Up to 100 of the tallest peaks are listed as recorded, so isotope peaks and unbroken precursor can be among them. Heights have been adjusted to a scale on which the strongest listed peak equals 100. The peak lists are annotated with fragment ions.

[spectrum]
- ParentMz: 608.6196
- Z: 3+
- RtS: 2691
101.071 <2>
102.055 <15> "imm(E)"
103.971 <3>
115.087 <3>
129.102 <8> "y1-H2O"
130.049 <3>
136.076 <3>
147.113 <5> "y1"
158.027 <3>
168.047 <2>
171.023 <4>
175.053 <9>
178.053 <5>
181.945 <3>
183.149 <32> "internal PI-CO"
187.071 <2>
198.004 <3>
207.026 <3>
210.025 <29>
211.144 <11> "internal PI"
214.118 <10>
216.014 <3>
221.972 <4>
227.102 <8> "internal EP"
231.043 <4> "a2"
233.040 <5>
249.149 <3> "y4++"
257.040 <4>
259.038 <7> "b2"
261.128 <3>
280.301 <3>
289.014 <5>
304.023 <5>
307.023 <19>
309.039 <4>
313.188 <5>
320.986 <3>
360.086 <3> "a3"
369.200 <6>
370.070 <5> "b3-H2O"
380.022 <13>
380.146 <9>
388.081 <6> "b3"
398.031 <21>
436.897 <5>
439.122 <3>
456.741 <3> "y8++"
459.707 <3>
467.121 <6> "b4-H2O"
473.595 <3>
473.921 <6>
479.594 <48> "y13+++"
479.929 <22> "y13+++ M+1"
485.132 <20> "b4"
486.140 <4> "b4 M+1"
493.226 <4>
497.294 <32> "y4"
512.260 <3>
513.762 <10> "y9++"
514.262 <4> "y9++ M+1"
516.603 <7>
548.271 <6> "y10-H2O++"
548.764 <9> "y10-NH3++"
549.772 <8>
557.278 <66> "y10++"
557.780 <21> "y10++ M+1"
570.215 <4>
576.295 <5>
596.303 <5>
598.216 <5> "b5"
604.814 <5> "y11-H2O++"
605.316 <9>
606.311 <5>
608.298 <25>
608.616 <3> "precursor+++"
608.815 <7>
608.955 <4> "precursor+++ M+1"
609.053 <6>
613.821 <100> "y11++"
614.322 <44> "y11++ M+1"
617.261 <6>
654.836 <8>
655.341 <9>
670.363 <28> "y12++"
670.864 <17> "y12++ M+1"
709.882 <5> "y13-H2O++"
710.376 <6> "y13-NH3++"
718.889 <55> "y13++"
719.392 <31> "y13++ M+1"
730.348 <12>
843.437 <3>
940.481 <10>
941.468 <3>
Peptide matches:
#1 C(+39.99)DEPILSNRSGDHRGK (favoured, 75%)

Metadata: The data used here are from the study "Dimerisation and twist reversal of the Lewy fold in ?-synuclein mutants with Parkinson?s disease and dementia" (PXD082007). The sample under study is from Homo sapiens. Sarkosyl-insoluble pellets dissolved in hexafluoroisopropanol, dried, reduced/alkylated in urea, digested with Lys-C then trypsin, desalted on C18/Poros R3 stage tips; label-free LC-MS/MS on Q Exactive Plus Orbitrap. Sample details: material: brain; extract: sarkosyl-insoluble fraction; method: label-free LC-MS/MS, Q Exactive Plus. Proteolysis was carried out with trypsin. Which fragmentation method? HCD.